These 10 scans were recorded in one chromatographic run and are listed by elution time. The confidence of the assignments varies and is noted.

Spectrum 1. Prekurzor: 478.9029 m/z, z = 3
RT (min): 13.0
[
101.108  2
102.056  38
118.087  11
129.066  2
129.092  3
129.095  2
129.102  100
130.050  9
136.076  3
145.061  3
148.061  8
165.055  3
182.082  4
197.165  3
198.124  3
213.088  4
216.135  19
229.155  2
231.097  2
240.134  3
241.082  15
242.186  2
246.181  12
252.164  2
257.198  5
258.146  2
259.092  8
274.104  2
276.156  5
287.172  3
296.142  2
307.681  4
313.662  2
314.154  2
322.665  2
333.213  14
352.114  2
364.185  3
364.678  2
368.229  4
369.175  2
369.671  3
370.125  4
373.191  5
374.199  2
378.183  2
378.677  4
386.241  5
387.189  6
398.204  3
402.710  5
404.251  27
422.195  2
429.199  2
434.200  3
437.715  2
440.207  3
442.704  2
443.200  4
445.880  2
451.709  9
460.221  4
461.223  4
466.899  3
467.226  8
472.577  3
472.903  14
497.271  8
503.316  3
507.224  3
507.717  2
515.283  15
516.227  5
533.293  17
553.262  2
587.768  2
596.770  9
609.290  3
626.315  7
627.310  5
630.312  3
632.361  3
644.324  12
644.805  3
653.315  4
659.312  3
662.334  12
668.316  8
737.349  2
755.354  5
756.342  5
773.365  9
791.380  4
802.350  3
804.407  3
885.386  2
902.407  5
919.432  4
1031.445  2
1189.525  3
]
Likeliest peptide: KKEEEEEEASKV
Confidence: confident, 99%
Mods: none
Mass error: -1.2 ppm
Bond coverage: 10 of 11
Taxon: Homo sapiens
Marked peaks: a1 101.108, imm. E 102.056, y1 118.087, b2^2+ 129.102, int. SK-H2O 198.124, int. SK 216.135, y2-NH3 229.155, int. EE-CO 231.097, int. EE-H2O 241.082, y2 246.181, b2 257.198, b4^2+ 258.146, int. EE 259.092, int. ASK 287.172, b5-H2O^2+ 313.662, b5-NH3^2+ 314.154, b5^2+ 322.665, y3 333.213, b3-H2O 368.229, b6-H2O^2+ 378.183, b6-NH3^2+ 378.677, b3 386.241, b6^2+ 387.189, y4 404.251, b7-H2O^2+ 442.704, b7-NH3^2+ 443.200, b7^2+ 451.709, parent-H2O^3+ 472.903, b4-H2O 497.271, b8-H2O^2+ 507.224, b8-NH3^2+ 507.717, b4 515.283, b8^2+ 516.227, y5 533.293, b5-H2O 626.315, b5 644.324, y11-H2O^2+ 644.805, b11^2+ 659.312, y6 662.334, b6-H2O 755.354, b6-NH3 756.342, b6 773.365, y7 791.380, b7-NH3 885.386, b7 902.407, b8 1031.445, b10 1189.525

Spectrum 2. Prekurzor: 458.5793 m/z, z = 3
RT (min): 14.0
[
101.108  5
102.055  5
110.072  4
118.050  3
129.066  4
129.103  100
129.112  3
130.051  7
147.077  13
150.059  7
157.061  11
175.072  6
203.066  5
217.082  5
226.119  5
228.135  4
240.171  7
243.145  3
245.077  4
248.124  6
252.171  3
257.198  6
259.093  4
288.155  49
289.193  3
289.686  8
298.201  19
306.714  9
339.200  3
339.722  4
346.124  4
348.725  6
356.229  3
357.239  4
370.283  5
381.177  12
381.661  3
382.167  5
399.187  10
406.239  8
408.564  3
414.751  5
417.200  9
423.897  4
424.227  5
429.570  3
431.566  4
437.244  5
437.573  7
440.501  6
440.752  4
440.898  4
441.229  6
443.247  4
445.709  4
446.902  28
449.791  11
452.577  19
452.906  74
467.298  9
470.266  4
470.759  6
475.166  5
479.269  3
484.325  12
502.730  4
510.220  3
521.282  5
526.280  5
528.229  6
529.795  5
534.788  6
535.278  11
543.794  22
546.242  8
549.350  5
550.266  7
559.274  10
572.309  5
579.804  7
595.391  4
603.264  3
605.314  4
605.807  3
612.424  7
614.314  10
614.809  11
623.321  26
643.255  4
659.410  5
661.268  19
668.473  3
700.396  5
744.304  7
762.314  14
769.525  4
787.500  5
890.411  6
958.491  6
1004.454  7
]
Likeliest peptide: KKLNKTDEEIS[-18.0106]S
Confidence: possible, 45%
Could also be: KKLNKTDEEISS[-18.0106], possible, 45%
The doubt is over which residue is modified.
Taxon: Homo sapiens
Marked peaks (top candidate): a1 101.108, imm. E 102.055, b2^2+ 129.103, y2-H2O 157.061, y2 175.072, int. TD 217.082, int. LN 228.135, b2-NH3 240.171, int. NK 243.145, int. DE 245.077, b2 257.198, int. EE 259.093, y3 288.155, b5-NH3^2+ 298.201, b5^2+ 306.714, int. TDE 346.124, b6-NH3^2+ 348.725, int. KLN 356.229, b6^2+ 357.239, b3 370.283, y4-H2O 399.187, b7-NH3^2+ 406.239, b7^2+ 414.751, y4 417.200, y8^2+ 445.709, parent-H2O^3+ 452.577, parent-NH3^3+ 452.906, b4-NH3 467.298, b8-H2O^2+ 470.266, b8-NH3^2+ 470.759, int. TDEE 475.166, b8^2+ 479.269, b4 484.325, y9^2+ 502.730, y5-H2O 528.229, b9-H2O^2+ 534.788, b9-NH3^2+ 535.278, b9^2+ 543.794, y5 546.242, y10-H2O^2+ 550.266, y10^2+ 559.274, b5-NH3 595.391, b5 612.424, y11-H2O^2+ 614.314, y11-NH3^2+ 614.809, y11^2+ 623.321, y6-H2O 643.255, y6 661.268, y7-H2O 744.304, y7 762.314, y8 890.411, y9 1004.454

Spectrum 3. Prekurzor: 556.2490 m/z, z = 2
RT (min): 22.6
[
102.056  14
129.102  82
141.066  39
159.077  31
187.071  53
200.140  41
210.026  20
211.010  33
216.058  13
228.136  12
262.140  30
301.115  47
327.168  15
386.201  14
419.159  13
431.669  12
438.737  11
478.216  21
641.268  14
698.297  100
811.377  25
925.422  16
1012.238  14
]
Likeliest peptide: GENIGYSEKD
Confidence: confident, 99%
Mods: none
Mass error: +0.5 ppm
Bond coverage: 6 of 9
Taxon: Homo sapiens
Marked peaks: imm. E 102.056, a2 159.077, b2 187.071, int. NI-CO 200.140, int. NI 228.136, y2 262.140, b3 301.115, y4 478.216, y5 641.268, y6 698.297, y7 811.377, y8 925.422

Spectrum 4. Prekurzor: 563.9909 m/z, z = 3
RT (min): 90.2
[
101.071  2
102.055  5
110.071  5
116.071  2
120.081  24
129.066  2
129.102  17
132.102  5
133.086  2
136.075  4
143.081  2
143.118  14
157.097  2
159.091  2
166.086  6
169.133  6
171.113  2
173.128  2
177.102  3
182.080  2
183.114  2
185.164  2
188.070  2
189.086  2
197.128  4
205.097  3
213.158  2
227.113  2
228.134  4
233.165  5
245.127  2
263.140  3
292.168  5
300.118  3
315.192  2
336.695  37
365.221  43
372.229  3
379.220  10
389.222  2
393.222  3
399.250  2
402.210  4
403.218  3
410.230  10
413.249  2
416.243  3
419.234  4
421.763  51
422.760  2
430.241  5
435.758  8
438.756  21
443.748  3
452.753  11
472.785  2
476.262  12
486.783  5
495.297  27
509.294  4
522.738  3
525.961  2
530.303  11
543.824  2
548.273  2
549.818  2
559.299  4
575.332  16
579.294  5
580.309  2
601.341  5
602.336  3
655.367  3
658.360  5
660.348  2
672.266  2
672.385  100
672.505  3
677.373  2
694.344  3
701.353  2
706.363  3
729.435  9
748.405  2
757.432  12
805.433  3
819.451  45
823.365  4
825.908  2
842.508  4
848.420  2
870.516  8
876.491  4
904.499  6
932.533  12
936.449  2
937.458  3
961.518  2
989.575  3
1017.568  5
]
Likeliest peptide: SRSAKAGVIFPVGRML at M+1
Confidence: probable, 90%
Mods: none
Bond coverage: 11 of 15
Marked peaks: int. AG-CO 101.071, imm. F 120.081, int. AG 129.066, int. GV-CO 129.102, y1 132.102, int. GV 157.097, int. PV-CO 169.133, int. VI-CO 185.164, int. PV 197.128, int. VI 213.158, b2-NH3 227.113, int. AGV 228.134, int. FP 245.127, y2 263.140, b6-H2O^2+ 292.168, y6^2+ 336.695, b8^2+ 379.220, b4 402.210, y7^2+ 410.230, b9^2+ 435.758, y4 476.262, b10^2+ 509.294, b5 530.303, y5 575.332, b6 601.341, y6-NH3 655.367, b7 658.360, y6 672.385, a8 729.435, b8 757.432, y7 819.451, b9 870.516, y8 932.533, b10 1017.568

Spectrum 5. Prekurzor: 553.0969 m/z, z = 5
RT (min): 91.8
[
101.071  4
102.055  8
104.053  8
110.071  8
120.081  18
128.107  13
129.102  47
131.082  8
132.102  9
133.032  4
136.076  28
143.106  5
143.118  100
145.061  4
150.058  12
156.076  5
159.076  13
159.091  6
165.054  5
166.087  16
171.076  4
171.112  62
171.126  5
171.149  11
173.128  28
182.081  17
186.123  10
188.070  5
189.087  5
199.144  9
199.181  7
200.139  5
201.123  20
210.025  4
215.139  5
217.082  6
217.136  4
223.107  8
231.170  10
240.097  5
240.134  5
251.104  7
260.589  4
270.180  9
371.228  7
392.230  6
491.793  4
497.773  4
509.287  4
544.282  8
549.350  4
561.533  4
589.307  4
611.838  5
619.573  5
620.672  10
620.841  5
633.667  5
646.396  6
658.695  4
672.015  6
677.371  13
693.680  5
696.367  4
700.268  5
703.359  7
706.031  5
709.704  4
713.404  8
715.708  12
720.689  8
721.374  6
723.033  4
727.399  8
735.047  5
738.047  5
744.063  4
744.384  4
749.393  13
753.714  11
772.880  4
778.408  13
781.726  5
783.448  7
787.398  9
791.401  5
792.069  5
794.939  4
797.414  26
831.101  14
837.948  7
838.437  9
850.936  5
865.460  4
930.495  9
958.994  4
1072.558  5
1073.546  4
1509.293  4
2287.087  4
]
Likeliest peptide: AVVTGSTDGIGKSYAEELAKHGMKVVL at M+1
Confidence: confident, 99%
Mods: none
Bond coverage: 14 of 26
Taxon: Homo sapiens
Marked peaks: imm. E 102.055, imm. M 104.053, imm. H 110.071, int. TG-CO 131.082, y1 132.102, imm. Y 136.076, a2 143.118, int. GS 145.061, int. TG 159.076, int. ST-H2O 171.076, b2 171.112, int. VV-CO 171.149, int. VT-CO 173.128, int. GK 186.123, int. ST 189.087, int. VV 199.144, int. AK 200.139, int. VT 201.123, int. TD 217.082, int. SY-CO 223.107, y2 231.170, int. SY 251.104, b3 270.180, b4 371.228, y7^2+ 392.230, y9^2+ 491.793, y17^3+ 620.672, y6 646.396, y12^2+ 677.371, y20^3+ 715.708, y21^3+ 749.393, y22^3+ 778.408, y7 783.448, y23^3+ 797.414, y24^3+ 831.101, y15^2+ 837.948, y17^2+ 930.495

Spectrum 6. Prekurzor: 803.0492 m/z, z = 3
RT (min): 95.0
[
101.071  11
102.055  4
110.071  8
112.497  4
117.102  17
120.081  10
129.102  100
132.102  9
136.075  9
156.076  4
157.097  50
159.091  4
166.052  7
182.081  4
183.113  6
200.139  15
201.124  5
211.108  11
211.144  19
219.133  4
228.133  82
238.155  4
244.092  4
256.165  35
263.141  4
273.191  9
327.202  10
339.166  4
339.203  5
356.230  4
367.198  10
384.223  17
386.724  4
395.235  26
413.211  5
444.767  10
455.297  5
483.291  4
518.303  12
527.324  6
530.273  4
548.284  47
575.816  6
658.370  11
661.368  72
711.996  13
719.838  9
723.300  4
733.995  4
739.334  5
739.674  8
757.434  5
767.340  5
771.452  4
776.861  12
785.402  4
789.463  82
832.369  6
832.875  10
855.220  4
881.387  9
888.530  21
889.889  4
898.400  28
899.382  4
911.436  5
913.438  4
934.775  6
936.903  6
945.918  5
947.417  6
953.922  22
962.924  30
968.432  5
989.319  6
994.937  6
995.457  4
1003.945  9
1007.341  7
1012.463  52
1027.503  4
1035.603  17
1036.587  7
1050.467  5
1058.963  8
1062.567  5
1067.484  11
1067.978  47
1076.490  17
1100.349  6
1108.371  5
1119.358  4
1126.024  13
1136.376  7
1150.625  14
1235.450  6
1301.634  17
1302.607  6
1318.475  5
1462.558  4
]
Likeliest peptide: GVVQVENENHC[+47.9847]DFVKLREML
Confidence: probable, 90%
Mods: trioxidation on C11
Mass error: -2.1 ppm
Bond coverage: 15 of 19
Marked peaks: imm. Q 101.071, imm. E 102.055, imm. H 110.071, imm. F 120.081, a2 129.102, y1 132.102, b2 157.097, int. VQ-CO 200.139, int. VQ 228.133, b3-H2O 238.155, int. EN 244.092, b3 256.165, y2 263.141, int. VVQ 327.202, a4 356.230, b4-NH3 367.198, b4 384.223, y6-NH3^2+ 386.724, y6^2+ 395.235, y7^2+ 444.767, a5 455.297, b5 483.291, y8^2+ 518.303, y4-H2O 530.273, y4 548.284, y9^2+ 575.816, y5 661.368, y11^2+ 719.838, y6-H2O 771.452, y12^2+ 776.861, y6 789.463, y13-NH3^2+ 832.875, y7 888.530, y14-NH3^2+ 889.889, y14^2+ 898.400, y15-H2O^2+ 953.922, y15^2+ 962.924, y16-NH3^2+ 1003.945, y16^2+ 1012.463, y8 1035.603, y17-H2O^2+ 1067.484, y17-NH3^2+ 1067.978, y17^2+ 1076.490, y18^2+ 1126.024, y9 1150.625

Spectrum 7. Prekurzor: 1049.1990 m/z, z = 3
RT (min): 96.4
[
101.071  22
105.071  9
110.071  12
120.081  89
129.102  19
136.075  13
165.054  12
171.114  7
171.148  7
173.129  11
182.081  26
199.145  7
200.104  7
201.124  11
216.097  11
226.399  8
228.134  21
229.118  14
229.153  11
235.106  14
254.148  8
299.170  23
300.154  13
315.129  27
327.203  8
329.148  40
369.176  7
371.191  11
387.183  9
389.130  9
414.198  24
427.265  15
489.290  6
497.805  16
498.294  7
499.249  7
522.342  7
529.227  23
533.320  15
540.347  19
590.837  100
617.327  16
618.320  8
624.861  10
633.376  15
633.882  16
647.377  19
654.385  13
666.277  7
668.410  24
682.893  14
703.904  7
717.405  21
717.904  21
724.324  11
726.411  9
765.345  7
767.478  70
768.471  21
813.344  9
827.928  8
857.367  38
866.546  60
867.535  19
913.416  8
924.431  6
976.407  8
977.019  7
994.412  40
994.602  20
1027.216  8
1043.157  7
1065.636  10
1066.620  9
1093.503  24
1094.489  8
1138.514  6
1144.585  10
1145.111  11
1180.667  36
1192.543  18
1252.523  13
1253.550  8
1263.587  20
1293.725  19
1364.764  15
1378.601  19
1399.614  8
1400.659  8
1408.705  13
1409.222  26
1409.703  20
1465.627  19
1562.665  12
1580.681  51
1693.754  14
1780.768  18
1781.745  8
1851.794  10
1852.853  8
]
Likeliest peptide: LGQKLQVVQADIASIDSDAVVHPTNTDFY at M+1
Confidence: confident, 99%
Mods: none
Bond coverage: 22 of 28
Taxon: Homo sapiens
Marked peaks: imm. Q 101.071, imm. H 110.071, imm. F 120.081, imm. Y 136.075, b2 171.114, int. VV-CO 171.148, int. SI-CO 173.129, y1 182.081, int. VV 199.145, int. QA 200.104, int. SI 201.124, int. TN 216.097, int. QV 228.134, int. DI 229.118, b3 299.170, int. ADI 300.154, int. QAD 315.129, int. QVV 327.203, y2 329.148, int. ADIA 371.191, int. DIAS 387.183, int. DSDA 389.130, int. VQAD 414.198, b4 427.265, b9-NH3^2+ 489.290, b9^2+ 497.805, b5-H2O 522.342, int. PTNTD 529.227, b10^2+ 533.320, b5 540.347, b11^2+ 590.837, b12^2+ 647.377, b6 668.410, b13^2+ 682.893, b14-H2O^2+ 717.405, b14-NH3^2+ 717.904, y13-H2O^2+ 724.324, b14^2+ 726.411, b7 767.478, y7 857.367, b8 866.546, y8-H2O 976.407, b19^2+ 977.019, y8 994.412, b9 994.602, b10 1065.636, y9 1093.503, b11 1180.667, y10 1192.543, y11 1263.587, b13 1364.764, y12 1378.601, b27^2+ 1408.705, y14-H2O 1562.665, y14 1580.681, y15 1693.754, y16 1780.768

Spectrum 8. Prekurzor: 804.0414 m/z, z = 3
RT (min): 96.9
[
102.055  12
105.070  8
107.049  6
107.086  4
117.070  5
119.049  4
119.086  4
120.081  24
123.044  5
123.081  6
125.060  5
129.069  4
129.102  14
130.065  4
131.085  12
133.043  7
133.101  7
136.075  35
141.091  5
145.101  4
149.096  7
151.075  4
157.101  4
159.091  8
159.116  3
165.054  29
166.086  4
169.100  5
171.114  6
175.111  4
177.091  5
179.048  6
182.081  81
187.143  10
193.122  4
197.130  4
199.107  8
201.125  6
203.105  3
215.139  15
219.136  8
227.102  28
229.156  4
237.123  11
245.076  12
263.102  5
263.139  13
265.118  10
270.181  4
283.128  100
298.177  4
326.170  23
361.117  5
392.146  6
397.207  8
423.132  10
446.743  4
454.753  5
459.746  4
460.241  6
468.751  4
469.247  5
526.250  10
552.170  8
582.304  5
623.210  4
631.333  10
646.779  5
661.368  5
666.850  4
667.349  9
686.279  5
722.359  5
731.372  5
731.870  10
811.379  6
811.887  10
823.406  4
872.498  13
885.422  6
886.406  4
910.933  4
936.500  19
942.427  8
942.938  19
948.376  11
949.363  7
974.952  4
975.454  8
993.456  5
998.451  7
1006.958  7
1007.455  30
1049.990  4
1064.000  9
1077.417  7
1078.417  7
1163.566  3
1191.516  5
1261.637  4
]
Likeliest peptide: KM[+15.9949]KGNFTLPEVAEC[+57.0215]FDEITY at M+2
Confidence: confident, 99%
Mods: oxidation on M2 and carbamidomethylation on C14
Bond coverage: 11 of 19
Taxon: Homo sapiens
Marked peaks: imm. E 102.055, imm. F 120.081, imm. C(cam) 133.043, imm. Y 136.075, y1 182.081, y2-H2O 265.118, y2 283.128, int. PEV 326.170, int. AEC[+57.0215] 361.117, int. FDE 392.146, int. PEVA 397.207, int. C[+57.0215]FD 423.132, b8-H2O^2+ 459.746, b8-NH3^2+ 460.241, b8^2+ 468.751, int. PEVAE 526.250, int. EC[+57.0215]FD 552.170, b11^2+ 631.333, b12^2+ 666.850, b12^2+ isotope 667.349, int. PEVAEC[+57.0215] 686.279, b6 722.359, b13^2+ 731.372, b13^2+ isotope 731.870, b14^2+ 811.379, b14^2+ isotope 811.887, b7 823.406, b8-CH4SO 872.498, b8 936.500, b16^2+ 942.427, b17-NH3^2+ 998.451, b17^2+ 1006.958, b17^2+ isotope 1007.455, b11 1261.637

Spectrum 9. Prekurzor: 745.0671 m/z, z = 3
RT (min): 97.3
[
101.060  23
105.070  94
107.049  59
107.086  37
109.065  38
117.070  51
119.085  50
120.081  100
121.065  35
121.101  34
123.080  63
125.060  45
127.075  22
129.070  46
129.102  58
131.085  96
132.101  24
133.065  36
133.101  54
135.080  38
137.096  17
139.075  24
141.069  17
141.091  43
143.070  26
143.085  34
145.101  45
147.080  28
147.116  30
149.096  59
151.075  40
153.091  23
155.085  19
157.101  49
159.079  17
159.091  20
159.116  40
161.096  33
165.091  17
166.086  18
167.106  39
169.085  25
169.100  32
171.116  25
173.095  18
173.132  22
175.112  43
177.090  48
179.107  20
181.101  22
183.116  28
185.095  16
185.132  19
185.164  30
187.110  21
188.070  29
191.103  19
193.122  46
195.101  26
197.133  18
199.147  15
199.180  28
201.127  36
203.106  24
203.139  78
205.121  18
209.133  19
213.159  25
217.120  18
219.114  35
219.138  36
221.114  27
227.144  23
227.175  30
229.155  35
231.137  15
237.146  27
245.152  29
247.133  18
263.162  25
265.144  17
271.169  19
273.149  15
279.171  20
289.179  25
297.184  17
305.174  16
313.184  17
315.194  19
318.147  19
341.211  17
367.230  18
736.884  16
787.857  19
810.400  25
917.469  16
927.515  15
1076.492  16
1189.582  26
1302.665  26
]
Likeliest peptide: FAEDVGSNKGAIIGLM[+15.9949]VGGVVIA
Confidence: probable, 90%
Mods: oxidation on M16
Mass error: -1.3 ppm
Bond coverage: 7 of 22
Taxon: Homo sapiens
Marked peaks: imm. F 120.081, y2 203.139, b2 219.114, b15^2+ 736.884, b16^2+ 810.400, b11 1076.492, b12 1189.582, b13 1302.665

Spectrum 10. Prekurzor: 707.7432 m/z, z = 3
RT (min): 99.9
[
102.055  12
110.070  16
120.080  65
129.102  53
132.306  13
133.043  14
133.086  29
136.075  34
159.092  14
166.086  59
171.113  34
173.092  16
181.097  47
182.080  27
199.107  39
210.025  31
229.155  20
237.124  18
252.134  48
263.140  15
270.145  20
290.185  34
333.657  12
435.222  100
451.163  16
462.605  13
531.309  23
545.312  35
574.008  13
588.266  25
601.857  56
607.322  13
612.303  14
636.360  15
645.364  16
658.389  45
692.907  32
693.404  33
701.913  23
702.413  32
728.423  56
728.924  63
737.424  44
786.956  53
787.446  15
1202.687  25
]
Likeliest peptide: NKVLGHVNNILISAVLPTAF at M+1
Confidence: probable, 90%
Mods: none
Bond coverage: 9 of 19
Taxon: Homo sapiens
Marked peaks: imm. H 110.070, imm. F 120.080, y1 166.086, int. LG 171.113, int. TA 173.092, int. PT-H2O 181.097, int. PT 199.107, y2 237.124, int. PTA-H2O 252.134, int. PTA 270.145, y4 435.222, b10^2+ 545.312, b11^2+ 601.857, b12^2+ 658.389, b13-H2O^2+ 692.907, b13-NH3^2+ 693.404, b13^2+ 701.913, b13^2+ isotope 702.413, b14-H2O^2+ 728.423, b14-NH3^2+ 728.924, b14^2+ 737.424, b15^2+ 786.956, y8-H2O 787.446, b11 1202.687

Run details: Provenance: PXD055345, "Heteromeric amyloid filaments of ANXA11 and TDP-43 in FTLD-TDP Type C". Material from Homo sapiens was analysed. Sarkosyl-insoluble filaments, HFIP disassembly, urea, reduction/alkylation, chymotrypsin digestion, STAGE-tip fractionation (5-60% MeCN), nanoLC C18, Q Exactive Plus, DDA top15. Proteins were digested with chymotrypsin. Peptides were fragmented with HCD and the spectra were recorded on Q Exactive Plus.